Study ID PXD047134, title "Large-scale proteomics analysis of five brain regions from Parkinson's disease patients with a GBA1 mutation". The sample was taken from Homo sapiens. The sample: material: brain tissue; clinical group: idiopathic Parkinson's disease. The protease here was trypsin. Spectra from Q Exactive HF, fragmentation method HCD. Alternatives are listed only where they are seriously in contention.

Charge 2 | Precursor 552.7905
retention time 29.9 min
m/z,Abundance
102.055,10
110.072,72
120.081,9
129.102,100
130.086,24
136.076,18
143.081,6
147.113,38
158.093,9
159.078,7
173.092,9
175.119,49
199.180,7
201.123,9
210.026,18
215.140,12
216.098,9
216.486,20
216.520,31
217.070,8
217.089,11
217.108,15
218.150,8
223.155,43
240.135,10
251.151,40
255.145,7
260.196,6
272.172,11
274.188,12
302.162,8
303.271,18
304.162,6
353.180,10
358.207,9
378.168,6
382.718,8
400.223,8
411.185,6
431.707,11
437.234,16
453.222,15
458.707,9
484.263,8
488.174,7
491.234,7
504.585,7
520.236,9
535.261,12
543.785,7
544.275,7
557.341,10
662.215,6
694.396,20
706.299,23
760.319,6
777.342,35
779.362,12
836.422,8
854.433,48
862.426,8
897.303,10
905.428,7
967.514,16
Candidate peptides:
#1 HLC(cam)HTALPR 99%
Chemical formula: C47H77N17O12S
Precursor mass error: +0.6 ppm
Backbone bonds with an ion: 6 of 8
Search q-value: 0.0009
Protein's organism: Homo sapiens
Precursor neutral mass: 1103.566 Da
Peak labels:
- 110.072: imm H
- 158.093: y1-NH3
- 175.119: y1
- 223.155: a2
- 251.151: b2
- 255.145: y2-NH3
- 272.172: y2
- 411.185: b3
- 484.263: y8++
- 543.785: p-H2O++
- 544.275: p-NH3++
- 557.341: y5
- 694.396: y6
- 836.422: y7-H2O
- 854.433: y7
- 967.514: y8